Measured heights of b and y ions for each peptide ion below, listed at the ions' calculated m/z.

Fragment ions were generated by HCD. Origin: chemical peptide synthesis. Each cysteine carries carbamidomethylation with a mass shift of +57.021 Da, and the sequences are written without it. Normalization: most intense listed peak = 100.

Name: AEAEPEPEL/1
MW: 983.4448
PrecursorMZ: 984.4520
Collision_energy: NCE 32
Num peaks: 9
201.087 21 b2
261.145 3 y2
272.124 16 b3
358.197 100 y3
401.167 12 b4
487.240 2 y4
498.219 5 b5
584.293 21 y5
627.262 6 b6

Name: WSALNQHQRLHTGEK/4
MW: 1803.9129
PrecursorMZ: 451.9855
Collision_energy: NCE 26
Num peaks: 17
147.113 6 y1
274.119 2 b2
369.200 2 y9^3
420.738 2 y7^2
434.225 4 y4
449.901 8 y11^3
484.767 10 y8^2
487.595 24 y12^3
511.274 39 y13^3
540.285 100 y14^3
553.297 20 y9^2
553.610 20 b14^3
617.326 6 y10^2
617.826 4 b10^2
674.347 22 y11^2
730.889 16 y12^2
736.879 6 b12^2

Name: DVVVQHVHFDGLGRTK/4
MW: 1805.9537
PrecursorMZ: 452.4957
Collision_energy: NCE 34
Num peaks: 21
147.113 56 y1
215.103 100 b2
248.160 6 y2
314.171 17 b3
316.198 17 y6^2
422.895 17 y11^3
447.246 28 y8^2
461.283 50 y4
465.581 11 y12^3
498.604 56 y13^3
515.775 56 y9^2
531.627 44 y14^3
565.309 39 y10^2
574.367 17 y5
631.389 94 y6
633.839 94 y11^2
697.868 50 y12^2
746.416 56 y7
893.484 33 y8
1030.543 39 y9
1129.611 6 y10

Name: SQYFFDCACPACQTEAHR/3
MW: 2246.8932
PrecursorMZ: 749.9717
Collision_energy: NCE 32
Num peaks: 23
175.119 20 y1
216.098 87 b2
312.178 9 y2
379.161 20 b3
383.215 13 y3
451.201 5 y7^2
512.258 8 y4
526.230 2 b4
535.246 21 y9^2
613.305 14 y5
615.261 11 y10^2
730.795 13 y12^2
741.364 17 y6
788.325 10 b6
861.843 13 y14^2
901.394 25 y7
935.377 6 y15^2
972.432 9 y8
1016.909 7 y16^2
1069.484 100 y9
1229.515 23 y10
1300.552 9 y11
1575.610 4 y13

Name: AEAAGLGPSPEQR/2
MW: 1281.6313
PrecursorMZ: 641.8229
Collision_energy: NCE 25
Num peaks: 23
175.119 3 y1
201.087 16 b2
272.124 29 b3
303.178 5 y2
343.161 12 b4
357.182 2 y6^2
385.693 4 y7^2
400.183 13 b5
442.235 8 y8^2
470.746 4 y9^2
506.265 8 y10^2
513.267 28 b6
529.273 13 y4
541.783 14 y11^2
570.288 16 b7
616.305 2 y5
713.358 60 y6
754.373 3 b9
770.379 100 y7
883.463 12 y8
940.485 25 y9
1011.522 7 y10
1082.559 5 y11

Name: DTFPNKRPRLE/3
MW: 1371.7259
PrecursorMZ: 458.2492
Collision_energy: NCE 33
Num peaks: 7
217.082 7 b2
399.751 1 y6^2
456.772 3 y7^2
505.299 100 y8^2
514.298 5 y4
578.833 60 y9^2
629.357 5 y10^2

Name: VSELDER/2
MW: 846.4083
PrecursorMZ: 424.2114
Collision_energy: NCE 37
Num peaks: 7
175.119 34 y1
187.108 9 b2
304.162 100 y2
419.188 13 y3
532.273 18 y4
661.315 21 y5
748.347 55 y6

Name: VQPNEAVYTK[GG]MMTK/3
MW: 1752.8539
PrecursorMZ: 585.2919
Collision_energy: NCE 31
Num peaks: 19
147.113 23 y1
228.134 73 b2
248.160 20 y2
379.201 15 y3
427.217 6 y6^2
508.749 12 y7^2
510.241 23 y4
558.283 4 y8^2
568.273 15 b5
639.310 16 b6
738.378 10 b7
752.379 27 y5
763.871 100 y12^2
853.427 48 y6
1016.490 86 y7
1115.559 33 y8
1186.596 22 y9
1315.638 11 y10
1429.681 8 y11